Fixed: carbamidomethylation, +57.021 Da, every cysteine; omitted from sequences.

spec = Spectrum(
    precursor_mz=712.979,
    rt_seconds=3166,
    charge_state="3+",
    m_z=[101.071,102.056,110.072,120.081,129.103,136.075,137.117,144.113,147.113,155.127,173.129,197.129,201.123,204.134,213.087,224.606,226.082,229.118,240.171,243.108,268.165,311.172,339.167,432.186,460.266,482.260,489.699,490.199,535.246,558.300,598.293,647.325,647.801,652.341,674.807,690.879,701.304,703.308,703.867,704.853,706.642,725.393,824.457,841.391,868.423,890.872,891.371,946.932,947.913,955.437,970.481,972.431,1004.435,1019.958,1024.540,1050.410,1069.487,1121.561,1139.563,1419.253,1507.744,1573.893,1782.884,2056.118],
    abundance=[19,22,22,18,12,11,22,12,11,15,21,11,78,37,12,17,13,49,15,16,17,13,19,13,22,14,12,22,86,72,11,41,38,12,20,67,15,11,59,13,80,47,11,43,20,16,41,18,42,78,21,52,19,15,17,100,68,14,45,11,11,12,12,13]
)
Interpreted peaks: 147.113 y1 +K; 482.260 y4 +TSF; 841.391 y7 +ETE; 972.431 y8 +M; 1069.487 y9 +P; 535.246 y9^2; 890.872 y16^2; 1004.435 y18^2 +NL; 243.108 b2 +QN; 129.103 y1-H2O; 226.082 b2-NH3; 339.167 b3-NH3; 432.186 b8-H2O^2; 489.699 b9-H2O^2; 1050.410 b10-NH3; 101.071 a1; 706.642 precursor-H2O^3; 102.056 immonium E; 110.072 immonium H; 120.081 immonium F; 490.199 b9-H2O^2+i; 891.371 y16^2+i
Rank 1: QNLEGDHSDAPMETETSFK picked at isotope +1
Reliability: highly likely
Molecular formula: C88H134N24O36S; Share of listed intensity explained: 39%; Bonds covered: 8 of 18; Observed mass: 2135.915 Da (M+1 peak)

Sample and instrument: The sample is from Homo sapiens. Recorded for this sample: material: cells; strain: 143B.TK- and its rho0 derivative (mixed); method: SILAC labelling, Q Exactive; silac mix: rho0 cells versus parental 143B.TK- cells. Peptides were generated by digestion with trypsin. Fragmentation mode: HCD.